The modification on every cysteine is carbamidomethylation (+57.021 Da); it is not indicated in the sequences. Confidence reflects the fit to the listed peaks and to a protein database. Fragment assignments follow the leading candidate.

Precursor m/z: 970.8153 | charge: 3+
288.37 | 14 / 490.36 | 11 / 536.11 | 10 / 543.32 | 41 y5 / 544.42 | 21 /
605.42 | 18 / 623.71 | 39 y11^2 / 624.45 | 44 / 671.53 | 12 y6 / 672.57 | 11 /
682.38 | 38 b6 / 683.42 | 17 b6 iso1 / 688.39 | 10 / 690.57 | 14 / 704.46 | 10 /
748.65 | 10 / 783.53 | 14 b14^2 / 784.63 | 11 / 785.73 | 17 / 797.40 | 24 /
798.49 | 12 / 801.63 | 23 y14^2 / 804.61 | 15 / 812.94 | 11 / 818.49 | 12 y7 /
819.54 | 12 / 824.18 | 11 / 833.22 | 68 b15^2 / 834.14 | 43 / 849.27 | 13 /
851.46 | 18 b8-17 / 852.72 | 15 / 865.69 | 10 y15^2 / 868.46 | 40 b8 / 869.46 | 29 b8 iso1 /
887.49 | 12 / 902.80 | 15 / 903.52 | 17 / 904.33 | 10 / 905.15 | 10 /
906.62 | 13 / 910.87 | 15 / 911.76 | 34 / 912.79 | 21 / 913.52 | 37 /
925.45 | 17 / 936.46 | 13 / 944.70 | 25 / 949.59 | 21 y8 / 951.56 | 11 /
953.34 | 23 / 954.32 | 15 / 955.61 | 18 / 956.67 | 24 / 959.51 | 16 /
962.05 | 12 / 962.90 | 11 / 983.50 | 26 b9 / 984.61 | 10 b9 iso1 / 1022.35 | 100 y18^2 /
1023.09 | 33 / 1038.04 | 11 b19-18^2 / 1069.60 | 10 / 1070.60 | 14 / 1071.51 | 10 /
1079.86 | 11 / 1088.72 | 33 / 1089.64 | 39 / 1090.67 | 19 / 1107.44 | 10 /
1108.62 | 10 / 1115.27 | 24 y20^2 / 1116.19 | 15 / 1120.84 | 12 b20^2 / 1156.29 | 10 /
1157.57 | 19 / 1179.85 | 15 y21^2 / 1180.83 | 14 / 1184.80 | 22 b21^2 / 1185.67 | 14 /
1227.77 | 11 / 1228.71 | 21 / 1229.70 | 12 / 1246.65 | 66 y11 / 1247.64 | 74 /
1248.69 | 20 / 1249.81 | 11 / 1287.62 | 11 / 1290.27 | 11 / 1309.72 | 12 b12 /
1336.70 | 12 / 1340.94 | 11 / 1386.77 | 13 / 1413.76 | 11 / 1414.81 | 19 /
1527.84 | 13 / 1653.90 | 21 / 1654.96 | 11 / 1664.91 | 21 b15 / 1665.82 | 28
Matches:
* INDPIESVDPTQQQVPAEMFQPLTGR: probable, 90%
Modified residues: none
Molecular formula: C126H200N34O43S
Calculated mass: 2909.4229 Da
Order taken from the database: I1-I5, S7-V8, P10-T11, P16-E18, P22-R26

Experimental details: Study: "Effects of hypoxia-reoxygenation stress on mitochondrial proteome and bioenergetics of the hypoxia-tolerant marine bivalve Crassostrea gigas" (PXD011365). Taxonomy: Magallana gigas. Recorded for this sample: material: gill mitochondria; extract: phosphoprotein-enriched mitochondrial proteins. Proteins were cut into peptides with trypsin. The peptide ions were fragmented by CID. The fragment scans are low resolution (about ±0.5 m/z).